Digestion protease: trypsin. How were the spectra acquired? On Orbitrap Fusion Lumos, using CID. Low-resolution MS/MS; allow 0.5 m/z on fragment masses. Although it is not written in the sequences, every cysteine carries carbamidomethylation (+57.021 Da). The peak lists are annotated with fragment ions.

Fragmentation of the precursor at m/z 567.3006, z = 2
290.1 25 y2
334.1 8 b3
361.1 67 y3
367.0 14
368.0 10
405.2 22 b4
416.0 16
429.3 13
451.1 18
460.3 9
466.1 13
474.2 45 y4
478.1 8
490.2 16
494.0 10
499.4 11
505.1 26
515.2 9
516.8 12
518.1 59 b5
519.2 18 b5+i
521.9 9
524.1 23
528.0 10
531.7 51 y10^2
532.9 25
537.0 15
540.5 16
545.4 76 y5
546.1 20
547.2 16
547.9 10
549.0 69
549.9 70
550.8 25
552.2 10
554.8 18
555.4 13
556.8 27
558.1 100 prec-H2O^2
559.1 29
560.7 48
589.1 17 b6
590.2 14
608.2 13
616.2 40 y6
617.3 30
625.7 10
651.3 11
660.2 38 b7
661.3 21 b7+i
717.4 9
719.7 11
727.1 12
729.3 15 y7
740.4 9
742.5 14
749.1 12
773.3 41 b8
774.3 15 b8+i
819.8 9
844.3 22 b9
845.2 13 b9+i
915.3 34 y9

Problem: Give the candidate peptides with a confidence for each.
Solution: AFDALAALADR
Chance of being right: 99%

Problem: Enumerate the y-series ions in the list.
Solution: y2, y3, y4, y5, y6, y7, y9 and y10.

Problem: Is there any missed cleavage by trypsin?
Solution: None present.

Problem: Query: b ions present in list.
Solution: b3, b4, b5, b6, b7, b8 and b9.